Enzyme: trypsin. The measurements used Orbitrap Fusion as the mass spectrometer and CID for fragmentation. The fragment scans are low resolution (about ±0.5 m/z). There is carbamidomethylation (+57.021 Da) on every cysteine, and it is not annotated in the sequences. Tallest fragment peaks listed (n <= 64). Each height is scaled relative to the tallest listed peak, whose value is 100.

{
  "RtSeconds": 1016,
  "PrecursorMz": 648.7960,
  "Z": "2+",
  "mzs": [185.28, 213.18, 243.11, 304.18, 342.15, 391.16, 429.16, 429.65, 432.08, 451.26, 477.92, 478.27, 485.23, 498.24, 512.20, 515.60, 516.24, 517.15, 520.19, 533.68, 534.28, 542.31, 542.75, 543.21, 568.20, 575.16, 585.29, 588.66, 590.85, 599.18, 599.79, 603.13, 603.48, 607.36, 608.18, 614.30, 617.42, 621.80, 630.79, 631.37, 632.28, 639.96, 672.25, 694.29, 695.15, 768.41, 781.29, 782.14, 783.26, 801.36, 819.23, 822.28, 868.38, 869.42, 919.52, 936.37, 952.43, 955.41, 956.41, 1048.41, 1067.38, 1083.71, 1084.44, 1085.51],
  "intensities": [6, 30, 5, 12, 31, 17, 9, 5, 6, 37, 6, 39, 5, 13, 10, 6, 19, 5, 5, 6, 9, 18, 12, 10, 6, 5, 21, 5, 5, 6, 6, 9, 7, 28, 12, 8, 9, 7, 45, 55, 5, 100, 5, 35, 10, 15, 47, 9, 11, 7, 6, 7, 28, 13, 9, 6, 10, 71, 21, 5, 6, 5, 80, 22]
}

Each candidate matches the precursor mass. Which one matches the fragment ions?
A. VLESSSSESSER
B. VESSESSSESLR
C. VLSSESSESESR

Option A.

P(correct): 99%
Annotated peaks: 304.18 y2; 391.16 y3; 478.27 y4; 607.36 y5; 694.29 y6; 781.29 y7; 868.38 y8; 955.41 y9; 1084.44 y10; 542.75 y10(2+); 599.18 y11(2+); 213.18 b2; 342.15 b3; 429.16 b4; 516.24 b5; 819.23 b8; 1067.38 y10-NH3; 498.24 b5-H2O; 585.29 b6-H2O; 672.25 b7-H2O; 801.36 b8-H2O; 185.28 a2; 639.96 prec-H2O(2+); 517.15 b5 isotope; 608.18 y5 isotope; 695.15 y6 isotope; 782.14 y7 isotope; 869.42 y8 isotope; 956.41 y9 isotope; 1085.51 y10 isotope